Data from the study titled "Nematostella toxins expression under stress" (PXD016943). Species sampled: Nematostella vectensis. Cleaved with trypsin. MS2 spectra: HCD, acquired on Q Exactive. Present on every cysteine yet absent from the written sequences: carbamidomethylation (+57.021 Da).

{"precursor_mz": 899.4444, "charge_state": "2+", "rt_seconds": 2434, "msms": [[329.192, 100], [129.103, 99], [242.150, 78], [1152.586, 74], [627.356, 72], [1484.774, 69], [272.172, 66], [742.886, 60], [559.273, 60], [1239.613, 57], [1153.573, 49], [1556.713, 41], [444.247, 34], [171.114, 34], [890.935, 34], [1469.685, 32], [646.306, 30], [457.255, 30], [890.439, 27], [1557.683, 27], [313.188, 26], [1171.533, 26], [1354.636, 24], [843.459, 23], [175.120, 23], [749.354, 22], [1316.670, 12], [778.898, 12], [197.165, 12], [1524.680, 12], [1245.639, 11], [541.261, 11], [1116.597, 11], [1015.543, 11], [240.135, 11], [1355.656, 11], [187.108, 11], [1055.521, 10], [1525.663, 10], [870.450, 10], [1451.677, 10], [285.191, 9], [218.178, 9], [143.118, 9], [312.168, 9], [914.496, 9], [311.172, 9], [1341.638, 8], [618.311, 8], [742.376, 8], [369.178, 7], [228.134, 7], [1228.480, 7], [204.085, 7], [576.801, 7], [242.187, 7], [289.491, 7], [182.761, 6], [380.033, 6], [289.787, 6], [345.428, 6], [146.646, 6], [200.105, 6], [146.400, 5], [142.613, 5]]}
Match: KISDDSPGQQDGIQPGR - 99%
PTMs: none; Elemental formula: C73H120N24O29; Precursor error: +5.0 ppm; Explained intensity: 56%; Backbone bonds with an ion: 11 of 16; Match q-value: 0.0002; Protein: Fructose-1,6-bisphosphatase isozyme 2 (NEMVEDRAFT_v1g172491, A7SNH7); Order not fixed by the main ion series: K1-I2, S3-D4, G8-Q9, G12-I13, P15-G16
Labelled peaks:
| m/z | ion |
|---|---|
| 143.118 | int(GI-CO) |
| 171.114 | int(GI) |
| 175.120 | y1 |
| 242.150 | int(IQ) |
| 242.187 | b2 |
| 312.168 | y3-NH3 |
| 329.192 | y3 |
| 444.247 | b4 |
| 457.255 | y4 |
| 541.261 | b5-H2O |
| 559.273 | b5 |
| 576.801 | y11++ |
| 618.311 | a6 |
| 627.356 | y6 |
| 646.306 | b6 |
| 742.376 | y7 |
| 870.450 | y8 |
| 890.439 | precursor-H2O++ |
| 890.935 | precursor-NH3++ |
| 1055.521 | y10 |
| 1152.586 | y11 |
| 1171.533 | b11 |
| 1239.613 | y12 |
| 1341.638 | b13 |
| 1354.636 | y13 |
| 1451.677 | b14-H2O |
| 1469.685 | b14 |
| 1556.713 | y15 |